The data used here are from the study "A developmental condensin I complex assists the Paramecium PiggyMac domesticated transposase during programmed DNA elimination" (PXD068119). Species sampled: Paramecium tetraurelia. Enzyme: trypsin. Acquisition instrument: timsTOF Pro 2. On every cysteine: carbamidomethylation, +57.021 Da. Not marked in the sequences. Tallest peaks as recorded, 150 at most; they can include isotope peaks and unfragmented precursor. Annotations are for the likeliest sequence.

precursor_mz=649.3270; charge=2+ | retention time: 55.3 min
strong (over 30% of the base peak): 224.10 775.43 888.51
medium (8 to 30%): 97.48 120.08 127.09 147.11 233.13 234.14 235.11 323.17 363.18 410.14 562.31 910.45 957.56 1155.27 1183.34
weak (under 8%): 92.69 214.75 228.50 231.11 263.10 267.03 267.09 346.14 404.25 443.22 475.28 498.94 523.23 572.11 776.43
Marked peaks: y1 at 147.11; y2 at 234.14; y4 at 404.25; y5 at 475.28; y6 at 562.31; y9 at 775.43; y10 at 888.51; b2 at 263.10; b3 at 410.14; b4 at 523.23; b3-CH4SO at 346.14; a2 at 235.11; imm F at 120.08; y9 M+1 at 776.43
Shortlist:
- DFM[+15.9949]IGGVSAAVSK | very high
PTMs: oxidation on M3
Formula: C56H92N14O19S
Mass error: +0.8 ppm
Explained intensity: 56%
Cleavages seen: 8 of 12
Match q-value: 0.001
Neutral mass: 1296.639 Da
Order taken from the database: D1-F2, G5-V7, A10-V11